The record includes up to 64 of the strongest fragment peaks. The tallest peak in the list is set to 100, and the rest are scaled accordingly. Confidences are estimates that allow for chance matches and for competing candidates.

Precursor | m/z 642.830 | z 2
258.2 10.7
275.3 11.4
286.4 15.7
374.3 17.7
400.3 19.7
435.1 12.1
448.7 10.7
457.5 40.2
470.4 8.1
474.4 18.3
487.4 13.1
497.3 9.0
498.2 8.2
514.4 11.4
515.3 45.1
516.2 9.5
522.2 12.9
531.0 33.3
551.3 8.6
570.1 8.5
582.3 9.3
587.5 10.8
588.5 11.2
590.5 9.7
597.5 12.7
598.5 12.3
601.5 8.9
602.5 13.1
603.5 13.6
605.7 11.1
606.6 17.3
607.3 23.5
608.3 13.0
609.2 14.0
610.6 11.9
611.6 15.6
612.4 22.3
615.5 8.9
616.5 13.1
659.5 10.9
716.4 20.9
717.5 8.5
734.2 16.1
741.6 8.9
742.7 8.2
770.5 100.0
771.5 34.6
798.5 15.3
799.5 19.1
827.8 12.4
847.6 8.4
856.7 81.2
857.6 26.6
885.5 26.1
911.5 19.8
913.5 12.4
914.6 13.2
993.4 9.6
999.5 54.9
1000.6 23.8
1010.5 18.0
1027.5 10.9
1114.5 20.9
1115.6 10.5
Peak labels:
- y6, 770.5
- y8, 999.5
- b4, 515.3
- y6 isotope, 771.5
- y7, 885.5
- y8 isotope, 1000.6
- b5, 612.4
- y9, 1114.5
- b7, 911.5
- b3, 400.3
- b8, 1010.5
- y3, 374.3
- b6, 798.5
- y4, 487.4
- y2, 275.3
- a2 or y2-NH3, 258.2
- y9 isotope, 1115.6
- b4 isotope, 516.2
- b4-H2O, 497.3
- y4-NH3, 470.4
Top candidate: (cam)-IDNDPWLVQK
P(correct): 0.75
Runners-up: ID(cam)NDPWLVQK, probability 0.10; something unlisted, probability 0.15
Measured neutral mass: 1283.645 Da

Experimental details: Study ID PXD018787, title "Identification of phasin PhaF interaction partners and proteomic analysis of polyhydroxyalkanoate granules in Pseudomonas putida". The specimen is from Pseudomonas putida KT2440. Recorded for this sample: strain: KT2440; material: PHA granules; medium: M63 nitrogen-limited minimal medium with 15 mM sodium octanoate; time: 24 hours; extract: sucrose gradient granule isolation. Proteins were subjected to digestion with trypsin. Fragment spectra were generated by CID and measured on LTQ Orbitrap Velos. Fragment tolerance: 0.5 m/z.